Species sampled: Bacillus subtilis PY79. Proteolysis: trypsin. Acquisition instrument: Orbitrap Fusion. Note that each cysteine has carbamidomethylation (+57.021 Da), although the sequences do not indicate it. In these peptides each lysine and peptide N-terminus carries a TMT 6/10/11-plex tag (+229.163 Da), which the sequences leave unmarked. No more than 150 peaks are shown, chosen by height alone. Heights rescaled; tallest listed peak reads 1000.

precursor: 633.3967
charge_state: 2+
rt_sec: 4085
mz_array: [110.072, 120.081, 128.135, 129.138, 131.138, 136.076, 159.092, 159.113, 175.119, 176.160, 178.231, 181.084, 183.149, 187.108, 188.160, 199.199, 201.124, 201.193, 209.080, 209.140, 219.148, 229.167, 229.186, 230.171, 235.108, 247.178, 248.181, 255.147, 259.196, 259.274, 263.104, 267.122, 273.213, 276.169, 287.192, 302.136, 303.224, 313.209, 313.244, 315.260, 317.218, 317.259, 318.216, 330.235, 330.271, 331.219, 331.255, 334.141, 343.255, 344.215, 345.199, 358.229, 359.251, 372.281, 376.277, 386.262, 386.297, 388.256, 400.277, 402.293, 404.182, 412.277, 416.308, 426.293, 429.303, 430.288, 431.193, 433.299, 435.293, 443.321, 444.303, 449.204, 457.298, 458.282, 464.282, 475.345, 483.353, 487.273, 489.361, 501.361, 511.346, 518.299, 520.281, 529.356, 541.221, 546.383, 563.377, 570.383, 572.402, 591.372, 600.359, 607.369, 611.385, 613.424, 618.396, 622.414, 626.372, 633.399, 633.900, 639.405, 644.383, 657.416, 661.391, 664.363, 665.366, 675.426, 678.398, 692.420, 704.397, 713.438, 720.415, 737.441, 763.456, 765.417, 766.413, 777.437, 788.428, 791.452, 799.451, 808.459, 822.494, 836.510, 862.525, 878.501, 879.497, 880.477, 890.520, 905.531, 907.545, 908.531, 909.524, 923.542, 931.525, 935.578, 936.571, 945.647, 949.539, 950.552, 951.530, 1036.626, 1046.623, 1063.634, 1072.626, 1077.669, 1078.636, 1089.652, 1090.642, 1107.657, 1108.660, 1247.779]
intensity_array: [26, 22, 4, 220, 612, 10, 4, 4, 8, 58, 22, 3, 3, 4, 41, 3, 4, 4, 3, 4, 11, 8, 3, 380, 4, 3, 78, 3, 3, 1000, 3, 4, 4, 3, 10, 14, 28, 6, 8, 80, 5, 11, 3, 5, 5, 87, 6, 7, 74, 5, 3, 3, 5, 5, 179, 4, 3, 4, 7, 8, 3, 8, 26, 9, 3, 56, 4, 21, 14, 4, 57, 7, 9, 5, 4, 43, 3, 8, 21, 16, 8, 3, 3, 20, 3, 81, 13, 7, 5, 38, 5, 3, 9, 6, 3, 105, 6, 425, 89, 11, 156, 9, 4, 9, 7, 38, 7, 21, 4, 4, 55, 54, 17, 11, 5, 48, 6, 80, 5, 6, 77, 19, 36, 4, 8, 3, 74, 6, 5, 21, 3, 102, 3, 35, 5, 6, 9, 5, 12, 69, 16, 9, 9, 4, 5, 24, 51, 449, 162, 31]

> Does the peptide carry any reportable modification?
Nope.

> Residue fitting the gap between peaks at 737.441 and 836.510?
The distance between the peaks is 99.069, which fits the residue mass of valine (V), 99.068.

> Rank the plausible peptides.
1) ISVDFVK	99%

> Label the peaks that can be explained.
376.277 = y1 | 475.345 = y2 | 622.414 = y3 | 737.441 = y4 | 836.510 = y5 | 923.542 = y6 | 343.255 = b1 | 430.288 = b2 | 529.356 = b3 | 644.383 = b4 | 791.452 = b5 | 890.520 = b6 | 359.251 = y1-NH3 | 720.415 = y4-NH3 | 905.531 = y6-H2O | 412.277 = b2-H2O | 511.346 = b3-H2O | 626.372 = b4-H2O | 315.260 = a1 | 402.293 = a2 | 501.361 = a3 | 763.456 = a5 | 862.525 = a6 | 633.399 = p^2+ | 302.136 = internal SVD | 449.204 = internal SVDF | 120.081 = immonium F | 230.171 = whole tag | 128.135 = reporter | 129.138 = reporter | 131.138 = reporter | 633.900 = p^2+ isotope

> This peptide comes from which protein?
Chromosome partition protein Smc (smc, P51834), residues 18 to 24.

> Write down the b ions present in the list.
b1, b2, b3, b4, b5 and b6.